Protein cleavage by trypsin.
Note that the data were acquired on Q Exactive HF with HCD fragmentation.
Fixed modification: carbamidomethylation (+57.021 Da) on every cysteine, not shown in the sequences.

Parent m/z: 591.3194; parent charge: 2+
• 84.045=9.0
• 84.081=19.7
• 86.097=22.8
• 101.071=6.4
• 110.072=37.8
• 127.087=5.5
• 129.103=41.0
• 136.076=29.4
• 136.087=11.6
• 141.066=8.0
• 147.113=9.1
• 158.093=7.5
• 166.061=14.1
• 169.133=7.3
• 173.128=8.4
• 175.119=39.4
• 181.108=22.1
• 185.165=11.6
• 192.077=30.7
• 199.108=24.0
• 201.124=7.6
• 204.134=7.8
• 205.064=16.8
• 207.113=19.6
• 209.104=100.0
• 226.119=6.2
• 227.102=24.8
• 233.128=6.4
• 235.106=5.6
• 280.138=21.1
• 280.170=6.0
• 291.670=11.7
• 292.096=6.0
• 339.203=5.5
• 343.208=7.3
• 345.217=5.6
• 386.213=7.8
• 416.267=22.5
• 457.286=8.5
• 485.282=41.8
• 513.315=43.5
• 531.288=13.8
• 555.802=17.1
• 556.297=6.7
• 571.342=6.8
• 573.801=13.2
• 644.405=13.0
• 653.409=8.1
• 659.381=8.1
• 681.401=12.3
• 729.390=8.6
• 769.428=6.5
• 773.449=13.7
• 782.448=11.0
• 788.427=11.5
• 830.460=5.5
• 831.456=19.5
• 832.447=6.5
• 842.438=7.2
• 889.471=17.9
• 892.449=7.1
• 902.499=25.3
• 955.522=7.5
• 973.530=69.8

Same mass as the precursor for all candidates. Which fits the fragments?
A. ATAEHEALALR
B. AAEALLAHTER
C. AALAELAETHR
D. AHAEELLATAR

D - AHAEELLATAR. Counting the matched b and y ions gives 2 for A, 2 for B, 2 for C and 8 for D.

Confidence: high
Annotation:
209.104 b2
973.530 y9
513.315 y5-H2O
175.119 y1
110.072 Imm-H
902.499 y8
86.097 Imm-L/I
181.108 a2
280.138 b3
555.802 y10²⁺
773.449 y7
644.405 y6
84.045 Imm-E-H2O
955.522 y9-H2O
158.093 y1-NH3